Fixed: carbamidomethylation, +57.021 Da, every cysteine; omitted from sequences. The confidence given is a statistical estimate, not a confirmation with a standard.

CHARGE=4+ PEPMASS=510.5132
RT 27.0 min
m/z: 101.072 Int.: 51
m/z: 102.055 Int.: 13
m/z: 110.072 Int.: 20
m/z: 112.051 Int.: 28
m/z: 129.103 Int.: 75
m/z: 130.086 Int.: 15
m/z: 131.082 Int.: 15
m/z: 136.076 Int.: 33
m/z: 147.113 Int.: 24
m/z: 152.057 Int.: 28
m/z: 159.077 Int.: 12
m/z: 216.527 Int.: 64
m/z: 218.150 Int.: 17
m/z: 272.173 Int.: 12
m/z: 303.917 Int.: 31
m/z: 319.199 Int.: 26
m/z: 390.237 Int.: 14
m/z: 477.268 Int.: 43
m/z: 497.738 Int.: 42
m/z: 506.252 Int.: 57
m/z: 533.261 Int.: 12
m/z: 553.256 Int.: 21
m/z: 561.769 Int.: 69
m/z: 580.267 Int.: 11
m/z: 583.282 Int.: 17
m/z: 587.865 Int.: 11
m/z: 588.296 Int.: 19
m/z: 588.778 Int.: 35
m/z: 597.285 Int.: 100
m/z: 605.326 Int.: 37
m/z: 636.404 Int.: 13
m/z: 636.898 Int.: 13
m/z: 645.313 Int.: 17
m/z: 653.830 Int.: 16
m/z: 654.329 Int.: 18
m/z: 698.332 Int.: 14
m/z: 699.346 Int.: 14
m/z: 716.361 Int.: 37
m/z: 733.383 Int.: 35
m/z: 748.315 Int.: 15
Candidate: SKQQHQEQQALQQSATAK
Match confidence: 99%
Explained intensity: 72%
From protein: Early endosome antigen 1 (Eea1, Q8BL66)
Taxon: Mus musculus
Precursor neutral mass: 2038.024 Da
Residues whose order the peaks leave open: S1-Q8
Peak assignments:
- b10++, 597.285
- y1-H2O, 129.103
- b9++, 561.769
- parent-NH3++++, 506.252
- imm(Q), 101.072
- y5, 477.268
- b8++, 497.738
- y6, 605.326
- y7-NH3, 716.361
- y7, 733.383
- b10-NH3++, 588.778
- y3, 319.199
- y1, 147.113
- b9-NH3++, 553.256
- imm(H), 110.072
- y6-NH3, 588.296
- b11++ isotope, 654.329
- b11-NH3++, 645.313
- y2, 218.150
- b11++, 653.830
- y1-NH3, 130.086
- SA-CO internal, 131.082
- y4, 390.237
- imm(E), 102.055
- SA internal, 159.077

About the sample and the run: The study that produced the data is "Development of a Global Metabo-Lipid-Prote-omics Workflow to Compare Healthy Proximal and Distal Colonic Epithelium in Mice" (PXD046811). Taxonomy: Mus musculus. The protein sample was treated with trypsin for digestion. Tandem mass spectra were obtained on Q Exactive HF-X by means of HCD fragmentation.